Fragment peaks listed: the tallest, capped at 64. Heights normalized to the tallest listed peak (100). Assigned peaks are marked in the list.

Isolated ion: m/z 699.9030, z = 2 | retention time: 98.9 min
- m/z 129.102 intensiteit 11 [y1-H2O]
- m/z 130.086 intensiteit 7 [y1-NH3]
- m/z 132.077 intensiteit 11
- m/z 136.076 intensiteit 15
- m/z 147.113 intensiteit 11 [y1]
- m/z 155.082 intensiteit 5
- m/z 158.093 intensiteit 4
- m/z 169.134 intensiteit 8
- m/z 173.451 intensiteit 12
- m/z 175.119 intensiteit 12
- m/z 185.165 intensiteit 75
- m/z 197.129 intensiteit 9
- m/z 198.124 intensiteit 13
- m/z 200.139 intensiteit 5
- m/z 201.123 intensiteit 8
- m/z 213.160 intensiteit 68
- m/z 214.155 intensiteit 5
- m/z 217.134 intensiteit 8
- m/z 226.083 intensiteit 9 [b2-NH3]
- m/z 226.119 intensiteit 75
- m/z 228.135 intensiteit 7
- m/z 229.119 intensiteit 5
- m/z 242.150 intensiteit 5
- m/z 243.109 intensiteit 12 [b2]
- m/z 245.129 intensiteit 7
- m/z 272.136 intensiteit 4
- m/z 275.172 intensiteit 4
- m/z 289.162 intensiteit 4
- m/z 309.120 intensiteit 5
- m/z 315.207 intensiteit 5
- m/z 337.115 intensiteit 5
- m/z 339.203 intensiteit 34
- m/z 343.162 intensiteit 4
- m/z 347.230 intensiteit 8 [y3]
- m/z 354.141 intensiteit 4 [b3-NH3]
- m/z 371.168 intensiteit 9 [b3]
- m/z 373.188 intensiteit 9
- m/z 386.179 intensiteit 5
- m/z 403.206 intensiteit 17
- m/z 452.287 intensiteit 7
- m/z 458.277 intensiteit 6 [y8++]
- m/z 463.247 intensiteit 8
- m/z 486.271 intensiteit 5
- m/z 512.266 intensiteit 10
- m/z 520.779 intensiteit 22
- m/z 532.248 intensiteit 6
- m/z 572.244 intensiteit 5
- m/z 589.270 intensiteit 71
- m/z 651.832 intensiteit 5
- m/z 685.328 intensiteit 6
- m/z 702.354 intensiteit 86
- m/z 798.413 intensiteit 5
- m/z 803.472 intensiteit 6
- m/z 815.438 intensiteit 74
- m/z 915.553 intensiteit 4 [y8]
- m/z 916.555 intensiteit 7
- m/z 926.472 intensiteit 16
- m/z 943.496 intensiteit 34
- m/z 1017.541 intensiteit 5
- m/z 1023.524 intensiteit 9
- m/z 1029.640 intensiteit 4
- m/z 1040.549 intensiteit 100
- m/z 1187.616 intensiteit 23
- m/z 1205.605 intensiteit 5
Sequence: NQQLLDINISLK
Match confidence: high, 90%
Runners-up: -
Mass error: +2.6 ppm; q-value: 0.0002; From protein: Uncharacterized protein (HMPREF0397_0705, D5RBX0); Taxon: Fusobacterium nucleatum; Observed mass: 1397.791 Da
Another precursor seems to contribute: IVFPQILGENNR (2+, m/z 700.39): y1 (175.119); b2 (213.160); y2 (289.162); y3 (403.206); y4 (532.248); y5 (589.270); y6 (702.354); y7 (815.438); y8 (943.496); y9 (1040.549); y10 (1187.616)

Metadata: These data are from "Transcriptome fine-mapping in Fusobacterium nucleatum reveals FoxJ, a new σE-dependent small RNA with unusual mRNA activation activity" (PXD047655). The sample material stems from Fusobacterium nucleatum subsp. nucleatum ATCC 23726. The sample: strain: ATCC 23726; material: cells; genome: NZ_CP028109.1. The proteins were cleaved with trypsin. MS2 spectra: HCD, acquired on Orbitrap Fusion.